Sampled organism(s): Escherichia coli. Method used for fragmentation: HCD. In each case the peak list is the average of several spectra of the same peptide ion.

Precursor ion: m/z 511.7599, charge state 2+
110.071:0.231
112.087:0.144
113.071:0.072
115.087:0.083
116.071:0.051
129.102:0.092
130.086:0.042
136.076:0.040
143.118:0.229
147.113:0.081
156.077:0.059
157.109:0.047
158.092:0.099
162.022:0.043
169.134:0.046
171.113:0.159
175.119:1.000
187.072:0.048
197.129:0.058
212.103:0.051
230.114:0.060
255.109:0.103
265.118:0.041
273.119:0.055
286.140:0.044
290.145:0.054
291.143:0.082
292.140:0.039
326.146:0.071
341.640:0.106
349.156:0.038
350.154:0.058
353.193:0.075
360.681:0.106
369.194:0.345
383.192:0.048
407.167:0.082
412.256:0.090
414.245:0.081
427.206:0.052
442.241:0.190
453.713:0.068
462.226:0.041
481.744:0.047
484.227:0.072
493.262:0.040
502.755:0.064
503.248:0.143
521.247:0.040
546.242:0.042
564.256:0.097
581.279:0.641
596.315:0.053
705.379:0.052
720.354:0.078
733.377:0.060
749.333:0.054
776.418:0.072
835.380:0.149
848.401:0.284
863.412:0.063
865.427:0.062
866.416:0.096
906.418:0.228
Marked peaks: 175.119 -> y1 +R; 290.145 -> y2 +D; 427.206 -> y3 +H; 484.227 -> y4 +G; 581.279 -> y5 +P; 291.143 -> y5^2; 369.194 -> y6^2 +R; 462.226 -> y8^2 +AD; 171.113 -> b2 +VA; 286.140 -> b3 +D; 442.241 -> b4 +R; 596.315 -> b6 +PG; 733.377 -> b7 +H; 848.401 -> b8 +D; 157.109 -> y1-18; 158.092 -> y1-17; 273.119 -> y2-17; 564.256 -> y5-17; 720.354 -> y6-17; 360.681 -> y6-17^2; 835.380 -> y7-17; 906.418 -> y8-17; 453.713 -> y8-17^2; 143.118 -> a2; 414.245 -> a4; 705.379 -> a7; 502.755 -> prec-18^2; 503.248 -> prec-17^2; 187.072 -> internal-AD; 292.140 -> internal-PGH; 407.167 -> internal-PGHD; 110.071 -> imm. H; 112.087 -> imm. R-17
Top hit: VADRPGHDR
Posterior probability: 0.99
Other possibilities: none close
PTMs: none
Theoretical neutral mass: 1021.5053 Da
Species: Escherichia coli
Order not shown by the fragments: none